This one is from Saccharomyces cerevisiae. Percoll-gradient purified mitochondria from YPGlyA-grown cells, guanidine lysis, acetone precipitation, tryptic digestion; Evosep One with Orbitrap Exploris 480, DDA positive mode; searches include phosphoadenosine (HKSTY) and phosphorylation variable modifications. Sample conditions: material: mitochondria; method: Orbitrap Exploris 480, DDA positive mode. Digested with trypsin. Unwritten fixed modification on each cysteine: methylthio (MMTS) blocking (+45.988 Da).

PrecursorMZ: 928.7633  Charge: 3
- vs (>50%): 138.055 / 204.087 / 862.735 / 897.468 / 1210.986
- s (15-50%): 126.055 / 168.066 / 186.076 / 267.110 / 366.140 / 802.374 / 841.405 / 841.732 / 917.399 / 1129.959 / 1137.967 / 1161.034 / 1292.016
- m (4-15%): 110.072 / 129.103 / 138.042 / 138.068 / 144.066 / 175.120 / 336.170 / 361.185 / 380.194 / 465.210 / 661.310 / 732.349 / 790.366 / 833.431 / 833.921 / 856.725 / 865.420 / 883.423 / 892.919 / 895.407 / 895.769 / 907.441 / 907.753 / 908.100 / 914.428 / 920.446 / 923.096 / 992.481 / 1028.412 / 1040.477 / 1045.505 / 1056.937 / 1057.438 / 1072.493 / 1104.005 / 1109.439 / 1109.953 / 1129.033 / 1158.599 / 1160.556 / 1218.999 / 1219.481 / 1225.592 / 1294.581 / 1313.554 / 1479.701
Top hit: TPHEIQEANSVDM[Oxidation]SALKDPQTDADR - probable, 90%
Mods: oxidation on M13 | Formula: C113H182N34O46S | Bonds covered: 12 of 24 | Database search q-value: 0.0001 | Neutral mass: 2783.268 Da | Order taken from the database: T1-P2, Q6-D12, M13-A15, Q20-D22, A23-D24
Fragment assignments:
ion	m/z
imm H	110.072
y1	175.120
b3	336.170
y3	361.185
b4	465.210
b12(2+)	661.310
y13(2+)	732.349
y7	802.374
y23(3+)	862.735
p-CH4SO(3+)	907.441
y8	917.399
p-NH3(3+)	923.096
b19(2+)	1040.477
y9	1045.505
y20(2+)	1104.005
y10	1158.599
y21(2+)	1160.556